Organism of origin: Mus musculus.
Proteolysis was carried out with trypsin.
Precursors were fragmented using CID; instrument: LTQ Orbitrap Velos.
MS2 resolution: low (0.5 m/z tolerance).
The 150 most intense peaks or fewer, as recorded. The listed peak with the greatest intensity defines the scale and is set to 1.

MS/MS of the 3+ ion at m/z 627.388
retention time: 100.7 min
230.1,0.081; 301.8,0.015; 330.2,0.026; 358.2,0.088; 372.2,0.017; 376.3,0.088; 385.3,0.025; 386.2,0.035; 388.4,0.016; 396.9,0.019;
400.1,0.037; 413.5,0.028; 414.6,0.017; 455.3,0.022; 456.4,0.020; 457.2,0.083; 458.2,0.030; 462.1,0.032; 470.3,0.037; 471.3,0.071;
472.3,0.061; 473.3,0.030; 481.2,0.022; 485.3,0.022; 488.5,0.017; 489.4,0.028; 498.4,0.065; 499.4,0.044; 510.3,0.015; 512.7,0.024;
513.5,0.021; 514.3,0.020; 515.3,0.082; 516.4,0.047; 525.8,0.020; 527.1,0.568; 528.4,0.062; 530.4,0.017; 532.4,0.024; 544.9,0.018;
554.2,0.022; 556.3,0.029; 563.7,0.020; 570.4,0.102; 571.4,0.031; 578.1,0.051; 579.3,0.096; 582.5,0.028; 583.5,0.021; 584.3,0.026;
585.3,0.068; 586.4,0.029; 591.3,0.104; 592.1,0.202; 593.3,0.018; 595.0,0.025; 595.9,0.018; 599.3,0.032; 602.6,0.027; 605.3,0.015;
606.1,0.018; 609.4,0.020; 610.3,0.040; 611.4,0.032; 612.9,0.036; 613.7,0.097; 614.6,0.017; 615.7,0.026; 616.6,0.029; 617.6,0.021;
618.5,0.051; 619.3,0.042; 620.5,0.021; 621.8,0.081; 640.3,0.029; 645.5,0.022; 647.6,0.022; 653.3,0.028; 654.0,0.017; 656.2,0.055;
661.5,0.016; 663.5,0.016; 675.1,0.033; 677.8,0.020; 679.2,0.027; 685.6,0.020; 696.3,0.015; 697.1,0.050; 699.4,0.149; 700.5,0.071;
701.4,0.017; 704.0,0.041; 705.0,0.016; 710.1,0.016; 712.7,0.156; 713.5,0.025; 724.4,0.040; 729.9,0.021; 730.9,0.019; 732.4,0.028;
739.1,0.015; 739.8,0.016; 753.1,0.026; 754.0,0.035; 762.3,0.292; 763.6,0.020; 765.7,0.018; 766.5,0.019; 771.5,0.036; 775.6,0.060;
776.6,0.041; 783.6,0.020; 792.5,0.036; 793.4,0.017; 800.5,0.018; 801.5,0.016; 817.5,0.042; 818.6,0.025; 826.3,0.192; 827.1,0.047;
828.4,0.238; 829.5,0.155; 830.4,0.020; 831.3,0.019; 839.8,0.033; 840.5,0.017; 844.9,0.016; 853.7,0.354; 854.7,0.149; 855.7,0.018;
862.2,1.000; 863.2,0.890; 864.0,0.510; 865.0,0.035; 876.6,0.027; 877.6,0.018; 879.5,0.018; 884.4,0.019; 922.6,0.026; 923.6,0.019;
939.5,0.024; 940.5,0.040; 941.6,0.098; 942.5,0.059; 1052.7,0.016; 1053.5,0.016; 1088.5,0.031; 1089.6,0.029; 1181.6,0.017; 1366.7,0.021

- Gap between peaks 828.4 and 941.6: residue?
  For a gap of 113.2, the match is leucine or isoleucine (L/I), with residue mass 113.1.

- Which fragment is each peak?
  {"330.2": "a1", "358.2": "b1", "457.2": "b2", "458.2": "b2 M+1", "470.3": "y5++", "471.3": "b6++", "515.3": "y2-NH3", "527.1": "y6++", "532.4": "y2", "570.4": "b3", "571.4": "b3 M+1", "591.3": "y7++", "645.5": "y3", "699.4": "b4", "700.5": "b4 M+1", "712.7": "y9++", "762.3": "y10++", "792.5": "y4", "793.4": "y4 M+1", "828.4": "b5", "829.5": "b5 M+1", "853.7": "b10++", "939.5": "y5", "941.6": "b6", "942.5": "b6 M+1", "1088.5": "b7"}

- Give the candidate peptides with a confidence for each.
  (tmt)-QVLEEIFFLK(tmt)R (0.99)

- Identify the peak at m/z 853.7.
  m/z 853.7 is identified as b10++, representing the first 10 residues (QVLEEIFFLK), charge 2+.

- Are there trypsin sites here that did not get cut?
  n = 1; after K10.

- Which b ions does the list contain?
  b1, b2, b3, b4, b5, b6, b7 and b10.